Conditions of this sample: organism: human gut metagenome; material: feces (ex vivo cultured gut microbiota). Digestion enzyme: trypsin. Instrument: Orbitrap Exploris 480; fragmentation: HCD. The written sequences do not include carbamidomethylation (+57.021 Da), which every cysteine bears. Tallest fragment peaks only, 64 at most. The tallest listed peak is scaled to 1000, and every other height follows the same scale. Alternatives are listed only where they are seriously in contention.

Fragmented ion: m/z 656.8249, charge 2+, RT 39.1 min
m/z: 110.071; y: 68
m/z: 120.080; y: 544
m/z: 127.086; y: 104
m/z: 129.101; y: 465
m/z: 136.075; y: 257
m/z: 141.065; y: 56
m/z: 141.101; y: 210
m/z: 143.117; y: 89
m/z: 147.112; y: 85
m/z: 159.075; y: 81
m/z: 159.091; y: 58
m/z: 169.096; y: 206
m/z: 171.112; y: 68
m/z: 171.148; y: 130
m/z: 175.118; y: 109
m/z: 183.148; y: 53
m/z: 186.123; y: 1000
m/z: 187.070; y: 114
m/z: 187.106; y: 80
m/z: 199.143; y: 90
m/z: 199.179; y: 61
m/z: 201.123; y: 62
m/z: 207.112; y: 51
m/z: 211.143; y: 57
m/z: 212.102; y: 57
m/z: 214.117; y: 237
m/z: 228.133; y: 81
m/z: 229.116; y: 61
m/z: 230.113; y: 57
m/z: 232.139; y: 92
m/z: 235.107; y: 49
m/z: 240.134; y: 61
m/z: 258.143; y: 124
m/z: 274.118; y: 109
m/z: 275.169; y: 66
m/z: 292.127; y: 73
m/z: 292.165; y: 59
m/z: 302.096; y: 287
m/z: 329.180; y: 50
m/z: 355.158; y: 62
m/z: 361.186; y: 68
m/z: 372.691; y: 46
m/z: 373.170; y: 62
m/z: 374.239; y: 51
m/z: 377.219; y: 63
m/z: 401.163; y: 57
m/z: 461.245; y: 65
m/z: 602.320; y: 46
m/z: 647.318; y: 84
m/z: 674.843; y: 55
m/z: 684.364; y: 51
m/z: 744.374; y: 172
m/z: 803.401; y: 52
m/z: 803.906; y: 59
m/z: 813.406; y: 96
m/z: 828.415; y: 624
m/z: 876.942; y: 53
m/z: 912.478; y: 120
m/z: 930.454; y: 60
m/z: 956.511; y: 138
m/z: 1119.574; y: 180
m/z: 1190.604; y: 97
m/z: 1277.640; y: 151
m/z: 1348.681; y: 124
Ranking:
  ADDVVEYFVQK (99%)
Monoisotopic mass: 1311.6347 Da | Intensity explained: 30% | Cleavages seen: 8 of 10 | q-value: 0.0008 | Stretches of unproven order: A1-D2, Y7-F8
Peak annotations:
120.08 → imm(F)
129.10 → y(1)-H2O
302.10 → b(3)
136.08 → imm(Y)
258.14 → y(2)-NH3
912.48 → y(7)
187.07 → b(2)
813.41 → y(6)
147.11 → y(1)
159.08 → a(2)
275.17 → y(2)
373.17 → a(4)
401.16 → b(4)
374.24 → y(3)
684.36 → y(5)